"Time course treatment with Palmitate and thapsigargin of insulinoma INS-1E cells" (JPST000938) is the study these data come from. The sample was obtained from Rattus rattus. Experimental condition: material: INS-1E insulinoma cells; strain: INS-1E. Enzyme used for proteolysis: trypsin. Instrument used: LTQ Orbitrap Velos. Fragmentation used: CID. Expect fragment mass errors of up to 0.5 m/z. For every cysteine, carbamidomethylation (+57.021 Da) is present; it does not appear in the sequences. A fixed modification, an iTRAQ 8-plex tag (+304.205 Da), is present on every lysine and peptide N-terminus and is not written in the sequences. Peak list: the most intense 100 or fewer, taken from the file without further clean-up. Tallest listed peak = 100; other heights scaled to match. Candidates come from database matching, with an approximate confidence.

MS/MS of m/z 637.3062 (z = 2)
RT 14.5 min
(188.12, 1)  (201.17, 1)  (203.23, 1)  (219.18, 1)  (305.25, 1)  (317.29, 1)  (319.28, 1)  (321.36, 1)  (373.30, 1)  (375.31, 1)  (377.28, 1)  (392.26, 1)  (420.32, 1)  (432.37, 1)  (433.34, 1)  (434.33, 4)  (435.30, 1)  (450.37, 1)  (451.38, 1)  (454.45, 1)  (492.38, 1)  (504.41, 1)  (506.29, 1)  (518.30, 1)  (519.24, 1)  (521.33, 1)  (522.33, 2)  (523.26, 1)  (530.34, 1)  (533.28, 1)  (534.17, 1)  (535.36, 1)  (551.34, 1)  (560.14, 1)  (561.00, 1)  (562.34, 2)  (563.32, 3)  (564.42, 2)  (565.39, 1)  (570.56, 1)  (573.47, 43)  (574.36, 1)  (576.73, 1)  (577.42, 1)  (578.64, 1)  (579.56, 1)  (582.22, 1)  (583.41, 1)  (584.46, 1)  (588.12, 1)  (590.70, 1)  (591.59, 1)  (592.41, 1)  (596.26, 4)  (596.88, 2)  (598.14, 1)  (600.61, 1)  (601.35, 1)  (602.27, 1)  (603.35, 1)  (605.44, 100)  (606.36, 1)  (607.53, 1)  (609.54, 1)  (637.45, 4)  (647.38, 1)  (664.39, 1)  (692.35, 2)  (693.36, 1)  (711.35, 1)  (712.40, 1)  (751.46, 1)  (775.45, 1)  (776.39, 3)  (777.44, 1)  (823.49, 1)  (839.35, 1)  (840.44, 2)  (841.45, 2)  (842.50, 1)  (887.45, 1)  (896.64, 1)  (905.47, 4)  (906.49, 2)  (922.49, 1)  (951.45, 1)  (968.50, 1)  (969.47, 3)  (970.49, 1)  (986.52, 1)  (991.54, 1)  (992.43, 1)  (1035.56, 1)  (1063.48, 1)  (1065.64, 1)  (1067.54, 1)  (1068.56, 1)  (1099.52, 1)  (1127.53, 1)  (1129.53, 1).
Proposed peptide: EEEM(+15.99)M(+15.99)IR
Estimated probability: 90%
Lower-ranked matches: none
Modified residues: oxidation on M4 and oxidation on M5 | Formula: C44[13C]7H88N13[15N]O19S2 | Error: -1.4 ppm | Explained intensity: 6% | Cleavages seen: 3 of 6 | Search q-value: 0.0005 | Order not fixed by the main ion series: M4-R7
Ion assignments: 434.33 b1+, 563.32 b2+, 692.35 b3+, 840.44 y6+, 969.47 b5-NH3+, 970.49 b5-NH3+ 13C